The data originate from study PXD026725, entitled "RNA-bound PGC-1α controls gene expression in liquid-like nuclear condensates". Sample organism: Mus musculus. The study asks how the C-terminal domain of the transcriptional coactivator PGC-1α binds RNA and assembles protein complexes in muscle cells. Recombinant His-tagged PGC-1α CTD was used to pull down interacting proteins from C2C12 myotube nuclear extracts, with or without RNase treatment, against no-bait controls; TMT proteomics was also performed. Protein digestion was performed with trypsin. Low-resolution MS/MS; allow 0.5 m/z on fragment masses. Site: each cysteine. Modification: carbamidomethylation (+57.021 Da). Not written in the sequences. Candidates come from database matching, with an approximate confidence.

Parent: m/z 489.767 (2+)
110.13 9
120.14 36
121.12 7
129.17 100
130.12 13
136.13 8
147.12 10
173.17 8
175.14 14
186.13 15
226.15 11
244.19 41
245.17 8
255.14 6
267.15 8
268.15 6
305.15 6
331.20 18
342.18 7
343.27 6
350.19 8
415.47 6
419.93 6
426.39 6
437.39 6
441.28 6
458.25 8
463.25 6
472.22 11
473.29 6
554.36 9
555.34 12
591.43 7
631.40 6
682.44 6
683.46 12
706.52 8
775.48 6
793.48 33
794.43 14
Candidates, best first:
#1 GKSDFLSPK | secure, 99%
Molecular formula: C44H71N11O14; Explained intensity: 62%; Bond coverage: 6 of 8; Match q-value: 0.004; From protein: DNA/RNA-binding protein KIN17 (Kin, Q8K339)
Fragment ions: 147.12 is y1, 244.19 is y2, 331.20 is y3, 591.43 is y5, 706.52 is y6, 793.48 is y7, 186.13 is b2, 129.17 is y1-H2O, 226.15 is y2-H2O, 426.39 is y4-H2O, 775.48 is y7-H2O, 255.14 is b3-H2O, 631.40 is b6-NH3, 120.14 is Imm-F, 794.43 is y7 isotope